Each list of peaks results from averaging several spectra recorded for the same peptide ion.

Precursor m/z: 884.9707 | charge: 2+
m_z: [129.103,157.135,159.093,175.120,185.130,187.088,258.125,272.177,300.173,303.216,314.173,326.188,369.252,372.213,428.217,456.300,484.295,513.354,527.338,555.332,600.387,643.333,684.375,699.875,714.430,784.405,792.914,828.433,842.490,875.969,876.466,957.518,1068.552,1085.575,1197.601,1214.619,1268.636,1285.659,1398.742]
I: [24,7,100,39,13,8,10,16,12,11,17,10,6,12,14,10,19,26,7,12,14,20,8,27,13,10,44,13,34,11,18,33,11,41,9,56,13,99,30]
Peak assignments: a2 = 157.14 | immonium W = 159.09 | y1 = 175.12 | b2 = 185.13 | internal AW = 258.13 | internal WL-CO = 272.18 | internal WL = 300.17 | y2 = 303.22 | internal LAE = 314.17 | a4 = 456.30 | b4 = 484.30 | y4 = 513.35 | a5 = 527.34 | b5 = 555.33 | y5 = 600.39 | y11^2+ = 643.33 | b6 = 684.38 | y12^2+ = 699.88 | y6 = 714.43 | y13-NH3^2+ = 784.41 | y13^2+ = 792.91 | y14^2+ = 828.43 | y7 = 842.49 | precursor-H2O^2+ = 875.97 | precursor-NH3^2+ = 876.47 | y8 = 957.52 | y9-NH3 = 1068.55 | y9 = 1085.58 | y10-NH3 = 1197.60 | y10 = 1214.62 | y11-NH3 = 1268.64 | y11 = 1285.66 | y12 = 1398.74
Likeliest peptide: LAWLAEQDQNSPIKR
Probability correct: 0.99
Modifications: none; Formula: C78H125N23O24; Theoretical neutral mass: 1767.9268 Da; Matched intensity: 92%; Bond coverage: 13 of 14; Protein match: Replication-associated recombination protein A (rarA, P0AAZ4); Location: 431-445; Taxon: Escherichia coli

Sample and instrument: Sampled organism(s): Escherichia coli. Method used for fragmentation: HCD.